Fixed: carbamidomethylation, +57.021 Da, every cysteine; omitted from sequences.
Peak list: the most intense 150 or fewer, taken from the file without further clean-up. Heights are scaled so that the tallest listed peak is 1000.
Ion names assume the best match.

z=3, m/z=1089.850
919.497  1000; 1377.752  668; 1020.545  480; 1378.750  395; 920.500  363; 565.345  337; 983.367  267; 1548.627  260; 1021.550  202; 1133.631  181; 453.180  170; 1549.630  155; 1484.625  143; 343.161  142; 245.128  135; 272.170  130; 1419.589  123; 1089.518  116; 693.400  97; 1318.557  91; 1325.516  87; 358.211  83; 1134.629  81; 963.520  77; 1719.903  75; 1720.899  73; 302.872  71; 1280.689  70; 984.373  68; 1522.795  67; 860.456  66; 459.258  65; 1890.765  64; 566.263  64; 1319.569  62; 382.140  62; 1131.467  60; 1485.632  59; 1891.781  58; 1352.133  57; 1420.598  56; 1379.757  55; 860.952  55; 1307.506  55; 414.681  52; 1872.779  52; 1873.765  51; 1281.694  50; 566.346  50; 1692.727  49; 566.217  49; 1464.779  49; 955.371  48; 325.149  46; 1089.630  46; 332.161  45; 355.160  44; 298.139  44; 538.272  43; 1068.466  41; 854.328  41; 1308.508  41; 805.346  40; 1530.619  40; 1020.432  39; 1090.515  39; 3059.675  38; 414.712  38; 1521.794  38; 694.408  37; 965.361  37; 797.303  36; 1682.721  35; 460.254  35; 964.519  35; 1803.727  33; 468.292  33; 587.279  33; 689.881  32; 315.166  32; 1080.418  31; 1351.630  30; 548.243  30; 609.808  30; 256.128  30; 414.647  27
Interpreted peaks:
y8: 919.497
y12: 1377.752
y9: 1020.545
y12 isotope: 1378.750
y8 isotope: 920.500
y5: 565.345
b15: 1548.627
y9 isotope: 1021.550
y10: 1133.631
b4: 453.180
b15 isotope: 1549.630
b15-CH4SO: 1484.625
internal PTGS: 343.161
internal PF: 245.128
y2: 272.170
b14: 1419.589
y6: 693.400
internal PFL: 358.211
y10 isotope: 1134.629
y16: 1719.903
y16 isotope: 1720.899
y11: 1280.689
y14 isotope: 1522.795
y16 2+: 860.456
internal PFLT: 459.258
b19: 1890.765
b5: 566.263
b3: 382.140
b10: 1131.467
b15-CH4SO isotope: 1485.632
b19 isotope: 1891.781
y26 2+ isotope: 1352.133
b14 isotope: 1420.598
y12 2nd isotope: 1379.757
y16 2+ isotope: 860.952
b19-H2O: 1872.779
y11 isotope: 1281.694
y5 isotope: 566.346
internal PSHED: 566.217
y13: 1464.779
internal M(+15.99)AI: 332.161
internal PEQ: 355.160
a5: 538.272
b15-H2O: 1530.619
y14: 1521.794
y6 isotope: 694.408
b17-CH4SO: 1682.721
y8 2+: 460.254
b18: 1803.727
y4: 468.292
internal PTGSPF: 587.279
y26 2+: 1351.630
b5-H2O: 548.243
internal PTG: 256.128
Possible peptides:
1. FSM(+15.99)AIPSHEDSGSGEPTGSPFLTPEQPPVPR | near certain, 99%
Mods: oxidation on M3 | Elemental formula: C143H215N37O49S | Calculated mass: 3266.5190 Da | Share of listed intensity explained: 79% | Species: Mus musculus | Precursor neutral mass: 3266.528 Da | Residues the ladder does not order: F1-M3, P6-D10, S11-G14, P16-T17, P24-E25, P28-V29, P30-R31

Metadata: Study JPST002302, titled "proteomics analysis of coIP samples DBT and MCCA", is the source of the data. The sample was obtained from Mus musculus. Conditions of this sample: genotype: wild type; treatment: anti-MCCA antibody pull-down. Proteins were proteolysed with trypsin. How were the spectra acquired? On Q Exactive, using HCD.